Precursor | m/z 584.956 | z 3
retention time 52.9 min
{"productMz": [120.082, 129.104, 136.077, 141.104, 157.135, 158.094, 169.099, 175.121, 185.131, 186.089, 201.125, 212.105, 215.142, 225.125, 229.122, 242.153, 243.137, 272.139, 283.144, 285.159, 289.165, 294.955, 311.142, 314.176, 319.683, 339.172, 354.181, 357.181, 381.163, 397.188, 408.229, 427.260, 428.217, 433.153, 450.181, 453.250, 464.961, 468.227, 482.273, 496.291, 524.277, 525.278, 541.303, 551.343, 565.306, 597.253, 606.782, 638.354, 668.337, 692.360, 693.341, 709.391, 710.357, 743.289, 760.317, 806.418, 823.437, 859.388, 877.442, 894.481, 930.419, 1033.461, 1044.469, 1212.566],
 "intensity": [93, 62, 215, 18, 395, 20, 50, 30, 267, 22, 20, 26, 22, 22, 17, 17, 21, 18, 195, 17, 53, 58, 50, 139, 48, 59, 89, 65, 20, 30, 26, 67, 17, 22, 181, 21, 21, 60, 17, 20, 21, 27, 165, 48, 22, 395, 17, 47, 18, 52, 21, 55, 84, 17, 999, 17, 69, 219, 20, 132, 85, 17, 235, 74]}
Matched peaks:
175.121	y1
450.181	y3
597.253	y4
760.317	y5
859.388	y6
930.419	y7
1044.469	y8
1212.566	y10
606.782	y10(2+)
185.131	b2
314.176	b3
427.260	b4
541.303	b5
638.354	b6
709.391	b7
823.437	b8
894.481	b9
158.094	y1-17
272.139	y2-18
433.153	y3-17
743.289	y5-17
524.277	b5-17
692.360	b7-17
806.418	b8-17
877.442	b9-17
157.135	a2
141.104	PA-28 internal
169.099	PA internal
186.089	AN internal
212.105	NP internal
215.142	IE-28 internal
225.125	IE-18 internal
243.137	IE internal
283.144	NPA internal
285.159	NAV internal
311.142	YF internal
339.172	ELN-18 internal
354.181	PANA internal
357.181	ELN internal
397.188	NPAN internal
453.250	PANAV internal
120.082	immonium F
136.077	immonium Y
Peptide call: AIELNPANAVYFC[+57.0215]N[+0.9840]R
Chance of being right: 0.99
Runners-up: none close
PTMs: carbamidomethylation on C13 and deamidation on N14; Formula: C77H117N21O24S; Calculated monoisotopic mass: 1751.8301 Da; Share of listed intensity explained: 87%; Cleavages seen: 12 of 14; Organism: Homo sapiens; Precursor neutral mass: 1751.846 Da; Order not fixed by the main ion series: A1-I2, C13-N14

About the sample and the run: Sample organism: Homo sapiens. The protease used was trypsin. Fragmentation | HCD.